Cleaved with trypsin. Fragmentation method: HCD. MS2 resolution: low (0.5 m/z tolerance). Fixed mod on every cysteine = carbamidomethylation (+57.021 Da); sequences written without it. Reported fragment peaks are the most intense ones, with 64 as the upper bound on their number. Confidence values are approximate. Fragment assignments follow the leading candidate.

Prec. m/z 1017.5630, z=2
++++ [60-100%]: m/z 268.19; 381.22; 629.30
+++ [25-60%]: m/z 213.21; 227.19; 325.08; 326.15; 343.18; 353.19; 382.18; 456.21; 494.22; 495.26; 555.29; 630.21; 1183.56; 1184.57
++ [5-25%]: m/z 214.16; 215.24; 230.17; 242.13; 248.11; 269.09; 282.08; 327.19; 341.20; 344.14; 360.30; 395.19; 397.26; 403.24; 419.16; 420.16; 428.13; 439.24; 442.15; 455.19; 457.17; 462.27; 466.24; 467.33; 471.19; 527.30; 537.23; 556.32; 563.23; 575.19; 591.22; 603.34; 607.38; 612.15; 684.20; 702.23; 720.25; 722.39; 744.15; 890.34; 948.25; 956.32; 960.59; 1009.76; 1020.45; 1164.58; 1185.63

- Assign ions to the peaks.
  419.16 (y4+); 629.30 (y6+); 1183.56 (y12+); 268.19 (b3+); 381.22 (b4+); 494.22 (b5+); 607.38 (b6+); 722.39 (b7+); 353.19 (a4+); 466.24 (a5+); 630.21 (y6+ 13C)

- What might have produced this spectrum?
  PAVLLLDEPASALDPISNAK 0.99

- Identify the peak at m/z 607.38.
  That's b6+ at m/z 607.38, in other words the first 6 residues (PAVLLL), charge 1+.

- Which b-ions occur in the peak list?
  b3, b4, b5, b6 and b7.

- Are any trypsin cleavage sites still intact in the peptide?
  Missed cleavages: none.